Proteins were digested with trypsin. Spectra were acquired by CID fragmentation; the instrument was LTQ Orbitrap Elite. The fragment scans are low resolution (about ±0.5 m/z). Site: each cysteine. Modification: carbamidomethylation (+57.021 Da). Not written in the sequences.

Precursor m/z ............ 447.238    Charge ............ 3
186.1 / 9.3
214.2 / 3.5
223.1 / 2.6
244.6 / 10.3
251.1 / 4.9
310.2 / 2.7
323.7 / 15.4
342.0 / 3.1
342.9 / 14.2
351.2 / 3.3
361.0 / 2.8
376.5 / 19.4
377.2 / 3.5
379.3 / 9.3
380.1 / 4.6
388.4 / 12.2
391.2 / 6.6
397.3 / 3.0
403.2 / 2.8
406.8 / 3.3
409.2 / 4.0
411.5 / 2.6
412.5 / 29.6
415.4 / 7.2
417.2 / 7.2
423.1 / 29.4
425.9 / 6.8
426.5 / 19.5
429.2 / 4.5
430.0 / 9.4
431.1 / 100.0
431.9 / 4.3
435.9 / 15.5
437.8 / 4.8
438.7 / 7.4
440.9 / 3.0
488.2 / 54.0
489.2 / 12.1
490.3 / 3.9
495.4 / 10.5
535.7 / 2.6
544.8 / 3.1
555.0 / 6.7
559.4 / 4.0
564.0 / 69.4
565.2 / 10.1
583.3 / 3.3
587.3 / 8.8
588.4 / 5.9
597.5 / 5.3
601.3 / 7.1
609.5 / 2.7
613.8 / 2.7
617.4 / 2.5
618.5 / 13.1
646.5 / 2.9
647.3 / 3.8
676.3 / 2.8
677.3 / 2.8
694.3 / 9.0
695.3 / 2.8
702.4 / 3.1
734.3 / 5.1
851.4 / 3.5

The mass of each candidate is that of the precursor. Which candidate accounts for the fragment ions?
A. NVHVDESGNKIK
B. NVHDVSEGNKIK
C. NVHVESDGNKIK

Best fit: A
Ion matches (b and y): 12 for A, 10 for B and 8 for C.

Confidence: very strong, 99%
Ion assignments: a2+ at 186.1, b2+ at 214.2, y6++ at 323.7, b3+ at 351.2, y10+++ at 376.5, y7-H2O++ at 379.3, y3+ or y7++ at 388.4, y9++ at 495.4, y5+ at 559.4, y10++ at 564.0, b5+ at 565.2, y6+ at 646.5, b6+ at 694.3, b6+ isotope at 695.3